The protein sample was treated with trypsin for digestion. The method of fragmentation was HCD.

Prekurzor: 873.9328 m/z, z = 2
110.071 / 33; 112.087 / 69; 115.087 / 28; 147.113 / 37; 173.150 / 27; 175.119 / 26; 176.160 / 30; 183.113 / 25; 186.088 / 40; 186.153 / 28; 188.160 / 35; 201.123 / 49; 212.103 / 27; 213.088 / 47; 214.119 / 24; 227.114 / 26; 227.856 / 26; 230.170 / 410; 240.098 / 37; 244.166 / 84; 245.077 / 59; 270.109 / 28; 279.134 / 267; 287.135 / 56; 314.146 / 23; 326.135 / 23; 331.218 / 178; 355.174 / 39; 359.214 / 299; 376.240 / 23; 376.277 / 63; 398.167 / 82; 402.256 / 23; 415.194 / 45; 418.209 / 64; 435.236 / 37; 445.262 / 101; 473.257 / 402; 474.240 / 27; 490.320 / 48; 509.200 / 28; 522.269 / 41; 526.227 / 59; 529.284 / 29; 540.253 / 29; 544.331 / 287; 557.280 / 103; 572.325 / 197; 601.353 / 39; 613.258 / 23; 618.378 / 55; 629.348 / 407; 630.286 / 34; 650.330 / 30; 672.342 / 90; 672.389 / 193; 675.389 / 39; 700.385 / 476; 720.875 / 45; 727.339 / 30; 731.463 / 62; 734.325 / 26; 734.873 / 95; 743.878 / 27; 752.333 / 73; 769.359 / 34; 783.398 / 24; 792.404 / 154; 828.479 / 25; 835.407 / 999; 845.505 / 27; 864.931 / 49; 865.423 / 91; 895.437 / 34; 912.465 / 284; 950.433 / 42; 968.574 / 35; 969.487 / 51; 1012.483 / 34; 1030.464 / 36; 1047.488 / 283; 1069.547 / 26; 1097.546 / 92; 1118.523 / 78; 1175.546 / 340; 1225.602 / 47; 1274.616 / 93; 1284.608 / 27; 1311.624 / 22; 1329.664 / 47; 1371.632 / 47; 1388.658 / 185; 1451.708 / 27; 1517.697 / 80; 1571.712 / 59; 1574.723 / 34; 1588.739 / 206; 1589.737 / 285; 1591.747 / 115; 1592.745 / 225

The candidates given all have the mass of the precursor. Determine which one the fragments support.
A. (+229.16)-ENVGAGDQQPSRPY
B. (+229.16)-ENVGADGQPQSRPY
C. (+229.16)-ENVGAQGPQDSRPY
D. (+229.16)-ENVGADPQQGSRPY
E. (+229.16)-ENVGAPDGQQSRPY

Answer E: (+229.16)-ENVGAPDGQQSRPY. Count of matched b and y ions: 16 for A, 18 for B, 16 for C, 19 for D and 23 for E.

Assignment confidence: confident
Annotation: y(7) (835.407) | b(5) (700.385) | tag ion (230.170) | b(4) (629.348) | b(2) (473.257) | y(11) (1175.546) | b(1) (359.214) | a(3) (544.331) | b(7) (912.465) | y(9) (1047.488) | y(2) (279.134) | b(3) (572.325) | a(5) (672.389) | y(13) (1388.658) | a(1) (331.218) | a(2) (445.262) | b(12)^2+ (734.873) | y(12) (1274.616) | b(9) (1097.546) | precursor-17^2+ (865.423) | int PDGQ (398.167) | y(10) (1118.523) | Imm-R-17 (112.087) | y(7)^2+ (418.209) | int PDGQQ (526.227) | b(8) (969.487) | precursor-18^2+ (864.931) | y(13)-17 (1371.632) | b(10) (1225.602) | int PD (213.088) | y(8) (950.433) | y(4) (522.269) | int GQ (186.088) | a(4) (601.353) | y(3) (435.236) | y(9)-17 (1030.464) | b(7)-17 (895.437) | y(5) (650.330) | int PDG (270.109) | b(12)-17 (1451.708) | a(9) (1069.547) | int NV (214.119) | b(13)^2+ (783.398) | int PDGQQS (613.258) | int GQQ (314.146)